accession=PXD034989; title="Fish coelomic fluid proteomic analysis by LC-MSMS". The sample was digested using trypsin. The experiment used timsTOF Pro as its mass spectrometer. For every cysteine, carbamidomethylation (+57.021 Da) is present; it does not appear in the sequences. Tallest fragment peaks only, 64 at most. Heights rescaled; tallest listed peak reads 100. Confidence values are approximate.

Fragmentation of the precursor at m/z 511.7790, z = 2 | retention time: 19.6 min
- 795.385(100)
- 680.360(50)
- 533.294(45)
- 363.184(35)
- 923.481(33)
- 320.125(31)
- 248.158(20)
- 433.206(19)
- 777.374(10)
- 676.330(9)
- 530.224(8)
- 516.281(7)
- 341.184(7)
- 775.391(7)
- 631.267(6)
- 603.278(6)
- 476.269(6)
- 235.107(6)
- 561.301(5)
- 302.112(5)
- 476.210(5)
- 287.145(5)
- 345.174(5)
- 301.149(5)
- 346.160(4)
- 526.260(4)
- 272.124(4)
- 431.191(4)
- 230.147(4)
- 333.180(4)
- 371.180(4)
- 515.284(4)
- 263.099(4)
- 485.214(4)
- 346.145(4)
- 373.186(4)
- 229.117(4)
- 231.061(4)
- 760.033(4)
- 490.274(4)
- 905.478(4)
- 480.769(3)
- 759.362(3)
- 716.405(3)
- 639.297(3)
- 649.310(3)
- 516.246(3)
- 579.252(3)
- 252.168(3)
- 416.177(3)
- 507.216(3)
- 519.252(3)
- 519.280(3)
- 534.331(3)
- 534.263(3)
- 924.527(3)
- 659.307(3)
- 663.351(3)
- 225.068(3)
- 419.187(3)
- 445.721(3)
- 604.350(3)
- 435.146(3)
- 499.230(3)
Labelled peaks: 229.117 int ID; 230.147 y(2)-H2O; 235.107 int DF-CO; 248.158 y(2); 263.099 int DF; 320.125 int DFG; 345.174 y(3)-H2O; 346.160 y(3)-NH3; 363.184 y(3); 433.206 int DFGI; 476.269 y(4); 490.274 b(4); 515.284 y(5)-H2O; 533.294 y(5); 680.360 y(6); 775.391 b(7); 777.374 y(7)-H2O; 795.385 y(7); 905.478 y(8)-H2O; 923.481 y(8)
Possible sequences:
* VKDFGIDTK | confident, 99%
Chemical formula: C46H75N11O15
Calculated monoisotopic mass: 1021.5444 Da
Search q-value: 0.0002
Residues the ladder does not order: T8-K9